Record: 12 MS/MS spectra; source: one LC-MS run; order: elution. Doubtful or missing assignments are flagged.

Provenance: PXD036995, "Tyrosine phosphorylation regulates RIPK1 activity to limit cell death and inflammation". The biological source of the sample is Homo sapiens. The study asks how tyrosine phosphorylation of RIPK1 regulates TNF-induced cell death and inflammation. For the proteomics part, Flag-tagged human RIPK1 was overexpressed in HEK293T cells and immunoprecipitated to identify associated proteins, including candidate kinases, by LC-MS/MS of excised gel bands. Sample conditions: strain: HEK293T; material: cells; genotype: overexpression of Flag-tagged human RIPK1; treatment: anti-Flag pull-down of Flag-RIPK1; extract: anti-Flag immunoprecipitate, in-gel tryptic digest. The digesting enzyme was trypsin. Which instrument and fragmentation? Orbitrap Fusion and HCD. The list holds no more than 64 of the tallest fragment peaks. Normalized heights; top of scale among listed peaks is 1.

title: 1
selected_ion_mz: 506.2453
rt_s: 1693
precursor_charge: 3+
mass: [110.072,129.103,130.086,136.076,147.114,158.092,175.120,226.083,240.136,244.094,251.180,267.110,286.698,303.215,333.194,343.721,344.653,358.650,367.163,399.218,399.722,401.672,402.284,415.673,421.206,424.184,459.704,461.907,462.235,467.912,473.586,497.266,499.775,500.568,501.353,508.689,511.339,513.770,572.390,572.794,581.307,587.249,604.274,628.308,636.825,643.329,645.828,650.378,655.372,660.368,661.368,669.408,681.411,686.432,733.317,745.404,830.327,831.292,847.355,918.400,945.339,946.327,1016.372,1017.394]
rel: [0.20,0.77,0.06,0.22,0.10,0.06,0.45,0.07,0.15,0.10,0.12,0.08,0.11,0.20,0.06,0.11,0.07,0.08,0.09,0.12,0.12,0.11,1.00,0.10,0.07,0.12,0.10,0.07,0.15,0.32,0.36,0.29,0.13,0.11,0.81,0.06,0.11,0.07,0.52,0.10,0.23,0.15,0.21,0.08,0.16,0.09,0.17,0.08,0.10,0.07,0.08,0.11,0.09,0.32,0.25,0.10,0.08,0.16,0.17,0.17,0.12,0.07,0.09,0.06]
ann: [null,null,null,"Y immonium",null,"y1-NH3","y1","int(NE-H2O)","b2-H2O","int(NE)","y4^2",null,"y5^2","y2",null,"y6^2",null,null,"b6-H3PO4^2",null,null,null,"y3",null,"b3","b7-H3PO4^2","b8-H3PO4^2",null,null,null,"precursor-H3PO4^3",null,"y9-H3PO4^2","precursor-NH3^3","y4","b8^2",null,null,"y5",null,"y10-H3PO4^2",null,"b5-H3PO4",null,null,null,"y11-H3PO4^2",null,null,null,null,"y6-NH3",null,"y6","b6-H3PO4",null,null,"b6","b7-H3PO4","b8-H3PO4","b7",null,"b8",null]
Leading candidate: KEYS[+79.9663]NENAVVKR (0.98)
Molecular formula: C61H102N19O24P; Theoretical neutral mass: 1515.7083 Da; Protein match: Receptor-interacting serine/threonine-protein kinase 1 (RIPK1, Q13546); Protein positions: 306-317; Stretches of unproven order: K1-Y3, S4-E6

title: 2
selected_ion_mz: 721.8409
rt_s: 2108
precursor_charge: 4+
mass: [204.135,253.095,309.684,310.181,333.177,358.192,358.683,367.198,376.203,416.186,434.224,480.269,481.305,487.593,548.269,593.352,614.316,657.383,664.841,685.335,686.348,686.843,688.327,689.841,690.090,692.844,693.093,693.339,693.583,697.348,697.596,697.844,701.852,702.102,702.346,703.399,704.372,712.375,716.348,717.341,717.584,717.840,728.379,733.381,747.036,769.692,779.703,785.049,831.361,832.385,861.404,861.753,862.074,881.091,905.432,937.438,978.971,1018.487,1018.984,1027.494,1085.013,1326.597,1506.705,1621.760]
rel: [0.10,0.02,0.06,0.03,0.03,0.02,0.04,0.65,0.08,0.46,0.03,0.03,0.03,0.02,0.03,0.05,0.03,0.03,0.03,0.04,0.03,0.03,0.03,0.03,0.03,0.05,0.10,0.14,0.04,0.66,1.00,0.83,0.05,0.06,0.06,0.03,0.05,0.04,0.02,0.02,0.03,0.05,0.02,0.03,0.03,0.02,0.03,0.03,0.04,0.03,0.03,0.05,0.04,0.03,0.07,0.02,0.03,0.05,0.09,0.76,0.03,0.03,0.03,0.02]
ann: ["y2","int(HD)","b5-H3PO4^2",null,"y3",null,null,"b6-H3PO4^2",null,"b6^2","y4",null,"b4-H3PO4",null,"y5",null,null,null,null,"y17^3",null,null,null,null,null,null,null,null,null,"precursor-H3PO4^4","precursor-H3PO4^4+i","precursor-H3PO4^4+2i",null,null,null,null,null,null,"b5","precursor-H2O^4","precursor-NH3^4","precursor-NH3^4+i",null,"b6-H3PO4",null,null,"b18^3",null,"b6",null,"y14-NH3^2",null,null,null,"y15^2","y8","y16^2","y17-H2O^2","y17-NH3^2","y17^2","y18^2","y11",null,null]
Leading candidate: RRVS[+79.9663]HDPFAQQRPYENFQNTEGK (0.85)
Molecular formula: C121H183N40O41P; Theoretical neutral mass: 2883.3202 Da; Protein match: Receptor-interacting serine/threonine-protein kinase 1 (RIPK1, Q13546); Protein positions: 413-435; Stretches of unproven order: R1-H5, A9-R12, P13-E15, N16-Q18, G22-K23

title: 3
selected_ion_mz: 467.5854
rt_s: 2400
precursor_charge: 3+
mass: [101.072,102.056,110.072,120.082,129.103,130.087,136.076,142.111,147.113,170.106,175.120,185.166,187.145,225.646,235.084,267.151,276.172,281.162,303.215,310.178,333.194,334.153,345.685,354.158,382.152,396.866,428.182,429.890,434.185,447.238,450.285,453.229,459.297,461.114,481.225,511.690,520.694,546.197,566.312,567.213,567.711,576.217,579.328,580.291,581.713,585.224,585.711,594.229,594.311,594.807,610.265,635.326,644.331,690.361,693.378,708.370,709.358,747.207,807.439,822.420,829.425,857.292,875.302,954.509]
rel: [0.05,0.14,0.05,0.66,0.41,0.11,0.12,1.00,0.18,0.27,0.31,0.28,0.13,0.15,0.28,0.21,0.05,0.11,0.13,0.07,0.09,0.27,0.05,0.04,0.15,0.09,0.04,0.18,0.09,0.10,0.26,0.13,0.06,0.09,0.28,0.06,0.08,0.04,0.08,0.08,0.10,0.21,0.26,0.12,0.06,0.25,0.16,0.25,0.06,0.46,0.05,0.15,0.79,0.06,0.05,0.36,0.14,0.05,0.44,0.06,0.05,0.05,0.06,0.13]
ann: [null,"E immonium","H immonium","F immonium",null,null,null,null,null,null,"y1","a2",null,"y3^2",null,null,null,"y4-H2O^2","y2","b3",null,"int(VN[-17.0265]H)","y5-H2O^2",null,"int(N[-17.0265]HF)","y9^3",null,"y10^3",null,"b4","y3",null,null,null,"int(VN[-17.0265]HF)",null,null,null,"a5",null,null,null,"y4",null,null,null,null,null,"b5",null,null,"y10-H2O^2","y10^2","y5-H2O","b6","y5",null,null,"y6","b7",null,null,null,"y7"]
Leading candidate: LVN[-17.0265]HFVEEFKR (0.75)

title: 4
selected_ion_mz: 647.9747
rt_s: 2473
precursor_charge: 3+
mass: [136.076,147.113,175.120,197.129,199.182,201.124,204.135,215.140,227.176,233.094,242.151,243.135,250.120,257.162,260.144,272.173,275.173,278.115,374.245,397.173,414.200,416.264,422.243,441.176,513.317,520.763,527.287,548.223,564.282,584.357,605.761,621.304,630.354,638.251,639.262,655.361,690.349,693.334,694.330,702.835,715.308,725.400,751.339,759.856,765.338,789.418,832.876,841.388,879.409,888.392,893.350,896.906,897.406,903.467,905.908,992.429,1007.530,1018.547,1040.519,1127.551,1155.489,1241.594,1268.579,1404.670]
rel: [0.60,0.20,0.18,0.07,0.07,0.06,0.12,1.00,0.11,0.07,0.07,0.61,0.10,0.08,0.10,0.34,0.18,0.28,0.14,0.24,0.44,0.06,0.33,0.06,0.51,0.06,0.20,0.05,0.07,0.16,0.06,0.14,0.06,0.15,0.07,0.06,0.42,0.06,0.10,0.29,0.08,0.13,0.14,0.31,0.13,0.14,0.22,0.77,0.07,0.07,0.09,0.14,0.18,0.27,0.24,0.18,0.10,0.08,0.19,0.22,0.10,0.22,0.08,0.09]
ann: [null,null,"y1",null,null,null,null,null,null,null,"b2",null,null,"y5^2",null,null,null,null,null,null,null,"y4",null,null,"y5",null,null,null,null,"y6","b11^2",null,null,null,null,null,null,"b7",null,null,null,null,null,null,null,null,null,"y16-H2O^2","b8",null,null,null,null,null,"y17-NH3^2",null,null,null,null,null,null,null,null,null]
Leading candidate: LQAGHGEWTDDM[+15.9949]APALGR with an M+1 precursor (0.99)
Molecular formula: C82H125N25O28S; Theoretical neutral mass: 1939.8847 Da; Protein match: E3 ubiquitin-protein ligase MIB2 (MIB2, Q96AX9); Protein positions: 346-363; Stretches of unproven order: L1-Q2, A3-E7, T9-D11, A15-G17

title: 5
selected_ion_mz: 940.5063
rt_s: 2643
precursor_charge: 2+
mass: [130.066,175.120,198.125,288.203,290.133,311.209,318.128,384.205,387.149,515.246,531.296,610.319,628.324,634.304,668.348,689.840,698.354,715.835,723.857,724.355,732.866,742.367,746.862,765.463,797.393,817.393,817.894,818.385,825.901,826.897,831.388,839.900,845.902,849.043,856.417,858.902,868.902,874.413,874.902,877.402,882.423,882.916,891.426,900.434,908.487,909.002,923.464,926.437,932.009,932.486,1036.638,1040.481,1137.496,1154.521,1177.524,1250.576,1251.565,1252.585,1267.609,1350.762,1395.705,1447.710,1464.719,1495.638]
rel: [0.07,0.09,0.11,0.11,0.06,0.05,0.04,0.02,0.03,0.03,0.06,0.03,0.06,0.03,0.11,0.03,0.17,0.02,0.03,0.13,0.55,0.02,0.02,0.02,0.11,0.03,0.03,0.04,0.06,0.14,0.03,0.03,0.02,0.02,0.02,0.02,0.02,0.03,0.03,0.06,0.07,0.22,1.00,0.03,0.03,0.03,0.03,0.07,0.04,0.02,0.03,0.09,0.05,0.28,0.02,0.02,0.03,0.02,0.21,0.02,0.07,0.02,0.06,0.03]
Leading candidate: unidentified

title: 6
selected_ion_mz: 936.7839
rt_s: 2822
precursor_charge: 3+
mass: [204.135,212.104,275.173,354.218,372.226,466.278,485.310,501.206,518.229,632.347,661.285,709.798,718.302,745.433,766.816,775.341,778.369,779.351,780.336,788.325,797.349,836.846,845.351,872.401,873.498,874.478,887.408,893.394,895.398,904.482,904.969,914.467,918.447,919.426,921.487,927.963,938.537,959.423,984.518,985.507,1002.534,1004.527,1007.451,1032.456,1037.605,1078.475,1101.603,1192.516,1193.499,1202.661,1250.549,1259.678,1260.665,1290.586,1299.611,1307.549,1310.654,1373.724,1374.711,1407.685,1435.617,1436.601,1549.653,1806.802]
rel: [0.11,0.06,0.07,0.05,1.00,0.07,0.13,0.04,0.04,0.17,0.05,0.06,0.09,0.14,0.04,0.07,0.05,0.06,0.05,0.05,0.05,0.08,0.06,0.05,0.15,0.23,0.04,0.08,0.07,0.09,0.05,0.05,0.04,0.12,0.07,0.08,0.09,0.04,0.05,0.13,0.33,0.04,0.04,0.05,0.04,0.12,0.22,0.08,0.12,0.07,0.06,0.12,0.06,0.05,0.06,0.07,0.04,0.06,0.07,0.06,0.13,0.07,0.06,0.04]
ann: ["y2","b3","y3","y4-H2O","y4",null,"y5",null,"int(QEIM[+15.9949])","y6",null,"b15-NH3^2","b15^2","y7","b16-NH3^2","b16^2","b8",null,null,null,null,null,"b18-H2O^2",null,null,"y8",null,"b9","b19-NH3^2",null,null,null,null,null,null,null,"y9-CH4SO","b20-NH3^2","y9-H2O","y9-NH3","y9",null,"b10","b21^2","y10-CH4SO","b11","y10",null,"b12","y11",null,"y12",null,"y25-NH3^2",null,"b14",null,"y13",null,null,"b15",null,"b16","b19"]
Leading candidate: GGPPGQFHDNAN[+0.9840]GGQNGTVQEIM[+15.9949]IPAGK (0.98)
Molecular formula: C118H182N36O42S; Theoretical neutral mass: 2807.2933 Da; Protein match: Far upstream element-binding protein 2 (KHSRP, Q92945); Protein positions: 217-244; Stretches of unproven order: G1-P3, P4-H8, G27-K28

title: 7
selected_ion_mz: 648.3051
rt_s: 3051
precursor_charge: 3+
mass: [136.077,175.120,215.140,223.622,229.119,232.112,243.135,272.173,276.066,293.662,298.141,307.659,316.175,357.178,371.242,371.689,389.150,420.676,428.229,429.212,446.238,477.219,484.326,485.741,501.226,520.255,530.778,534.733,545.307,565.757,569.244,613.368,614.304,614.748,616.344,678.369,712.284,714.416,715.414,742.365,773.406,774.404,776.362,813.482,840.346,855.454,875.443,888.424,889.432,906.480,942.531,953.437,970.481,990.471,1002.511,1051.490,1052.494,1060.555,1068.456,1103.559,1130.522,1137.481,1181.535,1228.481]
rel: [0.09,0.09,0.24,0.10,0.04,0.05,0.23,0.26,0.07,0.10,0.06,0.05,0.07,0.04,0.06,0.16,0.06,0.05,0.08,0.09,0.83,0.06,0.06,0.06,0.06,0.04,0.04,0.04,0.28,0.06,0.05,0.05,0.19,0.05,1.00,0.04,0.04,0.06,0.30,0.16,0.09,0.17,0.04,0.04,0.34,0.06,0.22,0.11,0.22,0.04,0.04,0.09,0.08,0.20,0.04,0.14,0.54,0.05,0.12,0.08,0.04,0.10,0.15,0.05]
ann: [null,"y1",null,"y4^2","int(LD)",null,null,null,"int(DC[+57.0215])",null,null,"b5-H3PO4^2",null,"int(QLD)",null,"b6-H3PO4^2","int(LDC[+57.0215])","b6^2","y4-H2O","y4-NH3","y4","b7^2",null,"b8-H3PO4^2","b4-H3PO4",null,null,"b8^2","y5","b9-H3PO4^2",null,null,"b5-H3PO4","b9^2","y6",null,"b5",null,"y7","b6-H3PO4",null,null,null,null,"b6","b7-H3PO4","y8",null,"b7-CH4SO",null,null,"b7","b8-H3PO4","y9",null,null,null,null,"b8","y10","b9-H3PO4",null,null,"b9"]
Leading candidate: RM[+15.9949]QS[+79.9663]LQLDC[+57.0215]VAVPSSR (0.95)
Molecular formula: C75H132N25O29PS2; Theoretical neutral mass: 1941.8802 Da; Protein match: Receptor-interacting serine/threonine-protein kinase 1 (RIPK1, Q13546); Protein positions: 317-332; Stretches of unproven order: R1-L5, P13-S15

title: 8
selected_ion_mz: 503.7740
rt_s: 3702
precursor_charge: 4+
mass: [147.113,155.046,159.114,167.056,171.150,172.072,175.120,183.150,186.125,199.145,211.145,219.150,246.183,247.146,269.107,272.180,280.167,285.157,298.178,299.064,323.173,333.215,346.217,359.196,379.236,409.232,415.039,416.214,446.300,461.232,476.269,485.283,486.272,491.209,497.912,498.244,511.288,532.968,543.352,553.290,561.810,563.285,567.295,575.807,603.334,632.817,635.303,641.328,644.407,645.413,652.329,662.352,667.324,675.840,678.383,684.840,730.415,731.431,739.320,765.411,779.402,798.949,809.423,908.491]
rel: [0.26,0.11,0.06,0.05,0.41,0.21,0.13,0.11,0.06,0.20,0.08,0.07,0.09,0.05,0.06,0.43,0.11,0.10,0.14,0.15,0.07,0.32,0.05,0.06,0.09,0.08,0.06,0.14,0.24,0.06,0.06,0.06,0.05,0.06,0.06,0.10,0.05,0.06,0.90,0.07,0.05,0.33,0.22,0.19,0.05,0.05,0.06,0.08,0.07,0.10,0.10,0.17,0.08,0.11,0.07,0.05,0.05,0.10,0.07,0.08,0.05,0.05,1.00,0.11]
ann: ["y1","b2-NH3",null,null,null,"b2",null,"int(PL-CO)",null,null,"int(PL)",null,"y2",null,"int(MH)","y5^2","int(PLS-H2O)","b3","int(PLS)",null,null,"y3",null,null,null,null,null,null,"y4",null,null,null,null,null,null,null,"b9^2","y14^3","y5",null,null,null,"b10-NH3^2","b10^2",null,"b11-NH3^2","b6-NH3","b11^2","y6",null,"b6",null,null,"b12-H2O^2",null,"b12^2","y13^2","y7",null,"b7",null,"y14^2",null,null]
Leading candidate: GNLMHVLK[+57.0215]AEMSTPLSVK (0.70)

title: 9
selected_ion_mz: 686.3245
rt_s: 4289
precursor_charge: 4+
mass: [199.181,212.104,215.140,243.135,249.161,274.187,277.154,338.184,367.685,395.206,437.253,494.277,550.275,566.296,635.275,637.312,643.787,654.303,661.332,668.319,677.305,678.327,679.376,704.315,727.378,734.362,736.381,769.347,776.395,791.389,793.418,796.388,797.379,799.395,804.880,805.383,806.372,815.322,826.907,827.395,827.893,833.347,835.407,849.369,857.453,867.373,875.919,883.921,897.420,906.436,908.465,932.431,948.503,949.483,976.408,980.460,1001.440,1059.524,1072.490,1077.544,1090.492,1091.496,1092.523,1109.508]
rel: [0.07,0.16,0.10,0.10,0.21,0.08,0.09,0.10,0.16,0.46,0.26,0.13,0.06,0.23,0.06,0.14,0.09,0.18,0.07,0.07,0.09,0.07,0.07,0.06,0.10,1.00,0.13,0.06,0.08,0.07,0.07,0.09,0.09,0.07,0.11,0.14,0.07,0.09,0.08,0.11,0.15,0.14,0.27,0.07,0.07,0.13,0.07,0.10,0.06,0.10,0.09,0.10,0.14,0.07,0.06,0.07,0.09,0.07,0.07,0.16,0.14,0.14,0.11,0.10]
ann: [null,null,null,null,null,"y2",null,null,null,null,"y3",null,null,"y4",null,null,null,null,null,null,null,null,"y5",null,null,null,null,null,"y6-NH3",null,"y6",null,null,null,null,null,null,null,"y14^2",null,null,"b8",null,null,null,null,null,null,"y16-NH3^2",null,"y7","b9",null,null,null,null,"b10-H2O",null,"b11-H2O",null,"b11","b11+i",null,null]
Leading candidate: YPSPPM[+15.9949]GSVSAPNLPTAEDNLEYVR + a sodium ion in place of a proton (+21.982 Da) (site open) (0.35)

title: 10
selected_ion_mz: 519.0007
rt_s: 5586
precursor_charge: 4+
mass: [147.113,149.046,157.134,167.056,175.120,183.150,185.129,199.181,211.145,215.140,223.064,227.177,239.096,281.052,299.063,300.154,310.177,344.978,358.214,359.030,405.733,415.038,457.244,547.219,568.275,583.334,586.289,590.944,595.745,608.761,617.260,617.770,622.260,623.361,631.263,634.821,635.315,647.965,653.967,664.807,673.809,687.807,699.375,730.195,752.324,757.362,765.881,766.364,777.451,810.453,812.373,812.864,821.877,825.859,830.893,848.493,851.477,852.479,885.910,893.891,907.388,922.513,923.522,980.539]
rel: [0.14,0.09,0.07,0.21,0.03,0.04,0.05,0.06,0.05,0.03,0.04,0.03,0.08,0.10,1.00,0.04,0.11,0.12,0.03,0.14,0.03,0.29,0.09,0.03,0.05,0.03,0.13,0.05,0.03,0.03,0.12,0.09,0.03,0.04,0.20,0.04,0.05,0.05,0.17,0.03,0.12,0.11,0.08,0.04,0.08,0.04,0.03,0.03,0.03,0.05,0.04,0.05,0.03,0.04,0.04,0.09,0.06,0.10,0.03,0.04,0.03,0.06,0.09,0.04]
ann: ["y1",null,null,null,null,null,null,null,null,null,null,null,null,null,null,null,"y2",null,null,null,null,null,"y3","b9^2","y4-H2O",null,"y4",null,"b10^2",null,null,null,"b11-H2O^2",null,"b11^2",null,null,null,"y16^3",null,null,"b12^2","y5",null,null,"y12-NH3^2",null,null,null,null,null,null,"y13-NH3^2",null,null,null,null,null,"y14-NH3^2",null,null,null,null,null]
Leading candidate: IGDQEFDHLPALLEFYK, carrying a calcium ion in place of two protons (+37.947 Da) at an undetermined site (0.90)
Protein match: Crk-like protein (CRKL, P46109); Protein positions: 73-89

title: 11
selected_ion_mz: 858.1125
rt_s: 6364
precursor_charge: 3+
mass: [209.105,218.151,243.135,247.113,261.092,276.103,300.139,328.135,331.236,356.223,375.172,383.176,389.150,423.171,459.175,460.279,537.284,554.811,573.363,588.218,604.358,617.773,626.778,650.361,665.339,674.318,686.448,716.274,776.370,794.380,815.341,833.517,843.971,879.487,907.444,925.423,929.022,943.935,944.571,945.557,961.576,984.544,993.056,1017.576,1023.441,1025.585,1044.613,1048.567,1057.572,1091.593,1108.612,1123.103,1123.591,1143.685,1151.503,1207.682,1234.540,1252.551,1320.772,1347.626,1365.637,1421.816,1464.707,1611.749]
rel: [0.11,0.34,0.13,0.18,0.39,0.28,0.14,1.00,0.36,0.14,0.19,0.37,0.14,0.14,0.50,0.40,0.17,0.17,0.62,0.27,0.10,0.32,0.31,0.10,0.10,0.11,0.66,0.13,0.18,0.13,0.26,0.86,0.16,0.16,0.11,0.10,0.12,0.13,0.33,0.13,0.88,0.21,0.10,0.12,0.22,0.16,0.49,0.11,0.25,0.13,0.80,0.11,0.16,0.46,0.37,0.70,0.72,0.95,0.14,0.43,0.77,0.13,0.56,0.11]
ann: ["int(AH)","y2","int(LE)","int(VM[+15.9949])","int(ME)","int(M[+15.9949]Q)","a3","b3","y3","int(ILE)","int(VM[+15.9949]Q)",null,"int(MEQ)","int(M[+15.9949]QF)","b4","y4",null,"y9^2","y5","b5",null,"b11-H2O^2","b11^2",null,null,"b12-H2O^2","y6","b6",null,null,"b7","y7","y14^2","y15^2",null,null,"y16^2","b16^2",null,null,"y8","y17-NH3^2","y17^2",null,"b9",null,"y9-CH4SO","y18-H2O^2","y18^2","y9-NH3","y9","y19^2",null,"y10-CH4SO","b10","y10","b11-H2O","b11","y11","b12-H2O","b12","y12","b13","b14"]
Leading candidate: C[+39.9949]ALMEQVAHQTIVM[+15.9949]QFILELAK (0.70)

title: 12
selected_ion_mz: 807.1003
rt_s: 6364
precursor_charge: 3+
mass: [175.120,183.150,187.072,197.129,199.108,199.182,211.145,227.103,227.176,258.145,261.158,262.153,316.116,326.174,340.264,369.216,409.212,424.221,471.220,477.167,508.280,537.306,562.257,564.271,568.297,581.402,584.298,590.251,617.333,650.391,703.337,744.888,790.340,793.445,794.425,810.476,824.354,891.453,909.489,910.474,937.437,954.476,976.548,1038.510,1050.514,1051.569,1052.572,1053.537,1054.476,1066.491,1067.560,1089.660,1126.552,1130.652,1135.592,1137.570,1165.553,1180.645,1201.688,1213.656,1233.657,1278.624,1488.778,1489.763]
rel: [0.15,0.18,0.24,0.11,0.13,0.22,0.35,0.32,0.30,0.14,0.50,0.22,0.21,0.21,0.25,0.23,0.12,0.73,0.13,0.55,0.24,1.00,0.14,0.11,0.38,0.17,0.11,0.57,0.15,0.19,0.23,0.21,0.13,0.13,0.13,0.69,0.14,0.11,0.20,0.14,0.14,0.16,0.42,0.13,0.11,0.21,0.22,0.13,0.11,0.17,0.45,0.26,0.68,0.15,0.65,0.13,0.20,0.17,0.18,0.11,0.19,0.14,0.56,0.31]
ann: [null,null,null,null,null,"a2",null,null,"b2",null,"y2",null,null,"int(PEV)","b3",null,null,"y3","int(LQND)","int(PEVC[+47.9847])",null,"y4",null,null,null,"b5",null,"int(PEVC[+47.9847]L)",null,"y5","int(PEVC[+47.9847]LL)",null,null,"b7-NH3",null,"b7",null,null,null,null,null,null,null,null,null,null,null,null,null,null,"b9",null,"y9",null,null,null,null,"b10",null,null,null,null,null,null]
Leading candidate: ILLLQNDPC[+57.0215]LLPEVC[+47.9847]LLYNK (0.85)
Molecular formula: C108H179N25O33S2; Theoretical neutral mass: 2418.2539 Da; Protein match: Zinc finger CCCH-type antiviral protein 1-like (ZC3HAV1L, Q96H79); Protein positions: 155-174; Stretches of unproven order: L4-Q5, N6-D7, P8-C9, P12-C15, N19-K20